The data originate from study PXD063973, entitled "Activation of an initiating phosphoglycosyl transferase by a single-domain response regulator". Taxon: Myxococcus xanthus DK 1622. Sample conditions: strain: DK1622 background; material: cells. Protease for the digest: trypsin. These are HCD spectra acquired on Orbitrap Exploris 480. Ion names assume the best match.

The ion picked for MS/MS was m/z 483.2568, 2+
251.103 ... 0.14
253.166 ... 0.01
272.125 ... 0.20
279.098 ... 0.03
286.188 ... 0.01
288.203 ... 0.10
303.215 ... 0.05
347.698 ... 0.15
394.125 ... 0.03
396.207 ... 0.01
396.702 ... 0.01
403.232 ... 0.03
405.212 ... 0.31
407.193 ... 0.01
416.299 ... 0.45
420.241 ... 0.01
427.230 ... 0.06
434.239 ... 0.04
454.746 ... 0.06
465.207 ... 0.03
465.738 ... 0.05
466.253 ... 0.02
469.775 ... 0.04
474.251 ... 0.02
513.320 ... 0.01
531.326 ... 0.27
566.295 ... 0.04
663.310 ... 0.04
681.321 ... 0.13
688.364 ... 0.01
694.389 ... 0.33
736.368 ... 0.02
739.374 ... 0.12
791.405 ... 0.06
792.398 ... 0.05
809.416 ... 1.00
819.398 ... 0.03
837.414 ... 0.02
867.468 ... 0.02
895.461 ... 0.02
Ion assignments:
y2	303.215
y3	416.299
y4	531.326
y5	694.389
y5^2	347.698
y6	809.416
y6^2	405.212
y7^2	454.746
b3	272.125
b7	819.398
y2-NH3	286.188
y4-H2O	513.320
y6-H2O	791.405
y6-H2O^2	396.207
y6-NH3^2	396.702
p-H2O^2	474.251
internal DY-CO	251.103
internal DY	279.098
internal DYD	394.125
First choice: GVDYDIRK
Match confidence: almost certain
PTMs: none
Chemical formula: C42H68N12O14
Matched intensity: 78%
Bonds covered: 7 of 7
Source protein: NADH-quinone oxidoreductase subunit D (nuoD, Q1D8S7)
Residues: 249-256
Protein's organism: Myxococcus xanthus
Observed mass: 964.499 Da
Order not shown by the fragments: none